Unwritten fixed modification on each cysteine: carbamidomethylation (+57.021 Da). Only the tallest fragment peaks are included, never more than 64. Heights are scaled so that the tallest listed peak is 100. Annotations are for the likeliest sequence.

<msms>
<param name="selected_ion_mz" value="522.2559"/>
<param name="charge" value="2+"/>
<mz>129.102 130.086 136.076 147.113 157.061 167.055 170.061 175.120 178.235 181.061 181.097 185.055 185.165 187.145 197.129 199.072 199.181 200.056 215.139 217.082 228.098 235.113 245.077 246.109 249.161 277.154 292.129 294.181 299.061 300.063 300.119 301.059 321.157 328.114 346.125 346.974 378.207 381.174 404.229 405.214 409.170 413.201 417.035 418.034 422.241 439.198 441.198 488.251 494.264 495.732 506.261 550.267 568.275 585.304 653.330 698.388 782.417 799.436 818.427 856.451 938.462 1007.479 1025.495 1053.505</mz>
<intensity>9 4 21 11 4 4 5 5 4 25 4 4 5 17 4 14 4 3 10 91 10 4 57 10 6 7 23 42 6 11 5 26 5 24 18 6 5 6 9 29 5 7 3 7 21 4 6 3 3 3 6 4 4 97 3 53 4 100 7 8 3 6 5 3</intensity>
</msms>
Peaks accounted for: 147.113 = y1, 294.181 = y2, 422.241 = y3, 585.304 = y4, 698.388 = y5, 799.436 = y6, 245.077 = b2, 346.125 = b3, 129.102 = y1-H2O, 130.086 = y1-NH3, 277.154 = y2-NH3, 404.229 = y3-H2O, 405.214 = y3-NH3, 568.275 = y4-NH3, 328.114 = b3-H2O, 441.198 = b4-H2O, 217.082 = a2, 187.145 = int(TL-CO), 197.129 = int(TL-H2O), 215.139 = int(TL), 292.129 = int(YQ), 439.198 = int(YQF), 506.261 = int(TLYQ), 136.076 = immonium Y
Candidate sequences:
#1 DETLYQFK - 99%
Modifications: none | Molecular formula: C48H70N10O16 | Error: +0.1 ppm | Bond coverage: 6 of 7 | Precursor neutral mass: 1042.497 Da | Order not shown by the fragments: D1-E2

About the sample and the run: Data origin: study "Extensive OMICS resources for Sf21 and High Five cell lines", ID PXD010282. Organisms in this study: Spodoptera frugiperda and Trichoplusia ni. Sample details: strain: High Five; material: cells; extract: tryptic peptides, high pH reversed-phase prefractionated; method: MaxQuant Andromeda peak list, HCD FTMS. The proteins had been digested by trypsin. Note that fragments of known charge are reported as if singly charged.